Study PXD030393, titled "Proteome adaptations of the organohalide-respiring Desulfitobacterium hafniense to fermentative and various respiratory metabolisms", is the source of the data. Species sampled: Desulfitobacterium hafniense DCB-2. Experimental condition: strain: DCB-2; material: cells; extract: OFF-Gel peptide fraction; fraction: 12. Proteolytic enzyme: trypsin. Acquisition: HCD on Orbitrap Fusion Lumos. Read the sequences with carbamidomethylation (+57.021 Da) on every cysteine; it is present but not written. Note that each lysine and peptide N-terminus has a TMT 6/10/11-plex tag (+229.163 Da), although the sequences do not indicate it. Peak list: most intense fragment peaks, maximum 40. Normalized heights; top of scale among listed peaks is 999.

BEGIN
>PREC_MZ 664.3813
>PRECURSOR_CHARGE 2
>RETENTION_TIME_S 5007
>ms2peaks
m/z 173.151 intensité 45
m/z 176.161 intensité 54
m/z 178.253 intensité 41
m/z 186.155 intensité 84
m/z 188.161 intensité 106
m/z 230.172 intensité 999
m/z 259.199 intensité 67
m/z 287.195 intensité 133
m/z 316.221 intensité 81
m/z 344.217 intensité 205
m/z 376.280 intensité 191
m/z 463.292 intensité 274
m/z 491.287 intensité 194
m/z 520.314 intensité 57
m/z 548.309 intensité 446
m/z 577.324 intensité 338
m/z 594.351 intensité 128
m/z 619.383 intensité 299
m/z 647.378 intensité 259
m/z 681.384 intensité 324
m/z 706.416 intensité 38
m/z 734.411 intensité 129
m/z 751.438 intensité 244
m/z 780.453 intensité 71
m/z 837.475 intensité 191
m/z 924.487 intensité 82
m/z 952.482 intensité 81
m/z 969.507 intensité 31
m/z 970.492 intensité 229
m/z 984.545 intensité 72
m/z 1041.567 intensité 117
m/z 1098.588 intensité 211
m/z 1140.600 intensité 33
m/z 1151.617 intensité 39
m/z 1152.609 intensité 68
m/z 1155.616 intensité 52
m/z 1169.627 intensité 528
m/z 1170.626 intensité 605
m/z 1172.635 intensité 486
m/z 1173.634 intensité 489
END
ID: GGFGVSW[Dioxidation]K - 90%
Modified residues: dioxidation on W7; Calculated mass: 1326.7338 Da; Bonds covered: 7 of 7; Protein: Ferredoxin-like protein (Dhaf_2773, B8FX78); Residues: 83-90; Organism: Desulfitobacterium hafniense; Neutral mass: 1326.748 Da
Fragment matches: {"cleaved tag": 230.172, "a1": 259.199, "b1": 287.195, "a2": 316.221, "b2": 344.217, "y1": 376.280, "a3": 463.292, "b3": 491.287, "a4": 520.314, "b4": 548.309, "y2-NH3": 577.324, "y2": 594.351, "a5": 619.383, "b5": 647.378, "y3": 681.384, "a6": 706.416, "b6": 734.411, "y4": 780.453, "y5": 837.475, "a7": 924.487, "b7": 952.482, "y6": 984.545, "y7": 1041.567}